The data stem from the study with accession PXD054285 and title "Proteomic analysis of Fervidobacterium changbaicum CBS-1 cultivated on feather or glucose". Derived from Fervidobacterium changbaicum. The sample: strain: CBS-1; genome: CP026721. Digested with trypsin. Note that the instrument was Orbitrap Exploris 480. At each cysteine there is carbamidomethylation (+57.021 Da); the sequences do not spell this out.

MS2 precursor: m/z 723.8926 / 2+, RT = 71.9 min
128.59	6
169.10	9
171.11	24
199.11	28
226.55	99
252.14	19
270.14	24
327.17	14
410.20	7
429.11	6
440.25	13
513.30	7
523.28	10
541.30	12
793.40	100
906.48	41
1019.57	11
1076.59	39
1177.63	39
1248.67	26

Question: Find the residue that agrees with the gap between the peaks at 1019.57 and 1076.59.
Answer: The distance between the peaks is 57.02, which fits the residue mass of glycine (G), 57.02.

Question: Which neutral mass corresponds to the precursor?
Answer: The m/z less the proton mass (1.00728), all multiplied by 2, is 1445.771 Da.

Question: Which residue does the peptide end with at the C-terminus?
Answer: Arginine, i.e. R.

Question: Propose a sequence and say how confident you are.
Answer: TPATGIIPYMVQR, 99%

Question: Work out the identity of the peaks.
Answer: {"793.40": "y6", "906.48": "y7 +I", "1019.57": "y8 +I", "1076.59": "y9 +G", "1177.63": "y10 +T", "1248.67": "y11 +A", "199.11": "b2 +TP", "270.14": "b3 +A", "541.30": "b6 +TGI", "252.14": "b3-H2O", "410.20": "b5-H2O", "523.28": "b6-H2O", "171.11": "a2", "513.30": "a6", "169.10": "internal PA", "327.17": "internal PATG", "440.25": "internal PATGI"}

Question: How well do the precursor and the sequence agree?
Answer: Theoretical m/z 723.8923; mass error +0.4 ppm.

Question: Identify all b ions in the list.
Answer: b2, b3 and b6.

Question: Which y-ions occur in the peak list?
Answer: y6, y7, y8, y9, y10 and y11.